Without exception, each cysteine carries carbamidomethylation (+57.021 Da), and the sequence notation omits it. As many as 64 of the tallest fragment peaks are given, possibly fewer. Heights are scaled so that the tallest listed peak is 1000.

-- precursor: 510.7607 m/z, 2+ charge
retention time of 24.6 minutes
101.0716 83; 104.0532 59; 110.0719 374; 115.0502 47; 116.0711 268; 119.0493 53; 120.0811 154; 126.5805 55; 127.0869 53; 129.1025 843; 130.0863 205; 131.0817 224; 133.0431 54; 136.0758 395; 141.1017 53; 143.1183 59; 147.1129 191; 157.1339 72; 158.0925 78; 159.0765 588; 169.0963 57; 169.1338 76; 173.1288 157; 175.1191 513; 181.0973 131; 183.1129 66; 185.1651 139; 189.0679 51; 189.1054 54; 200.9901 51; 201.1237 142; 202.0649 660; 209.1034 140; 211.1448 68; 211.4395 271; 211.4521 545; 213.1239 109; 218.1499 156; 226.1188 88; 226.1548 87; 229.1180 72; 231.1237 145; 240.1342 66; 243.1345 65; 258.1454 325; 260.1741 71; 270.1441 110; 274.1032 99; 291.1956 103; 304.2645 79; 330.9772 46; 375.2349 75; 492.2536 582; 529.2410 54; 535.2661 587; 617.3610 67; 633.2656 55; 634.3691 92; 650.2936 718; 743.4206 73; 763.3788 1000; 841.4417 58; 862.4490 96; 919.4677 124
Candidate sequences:
1) TGVIDCTVR	0.99
Calculated monoisotopic mass: 1019.5070 Da
Precursor mass error: -0.1 ppm
Matched intensity: 37%
Protein match: ADP/ATP translocase (BOX15_Mlig015634g1, A0A267FYQ0)
Protein's organism: Macrostomum lignano
Observed mass: 1019.507 Da
Specificity: one end was not made by the enzyme
Order not shown by the fragments: T7-V8
Peak annotations:
175.1191 → y1+
375.2349 → y3+
535.2661 → y4+
650.2936 → y5+
763.3788 → y6+
862.4490 → y7+
919.4677 → y8+
159.0765 → b2+
258.1454 → b3+
158.0925 → y1-NH3+
633.2656 → y5-NH3+
240.1342 → b3-H2O+
131.0817 → a2+
133.0431 → immonium C(cam)

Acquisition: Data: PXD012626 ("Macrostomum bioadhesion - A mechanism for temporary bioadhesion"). The sample is from Macrostomum lignano. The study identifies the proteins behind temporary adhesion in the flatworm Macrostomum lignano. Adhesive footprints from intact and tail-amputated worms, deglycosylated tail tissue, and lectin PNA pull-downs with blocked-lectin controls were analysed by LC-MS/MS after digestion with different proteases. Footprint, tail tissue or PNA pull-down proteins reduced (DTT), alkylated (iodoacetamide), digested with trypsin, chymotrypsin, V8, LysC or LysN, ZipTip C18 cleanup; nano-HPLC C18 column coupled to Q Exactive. Sample conditions: strain: DV1. Enzyme used for proteolysis: trypsin. Setup: Q Exactive, HCD.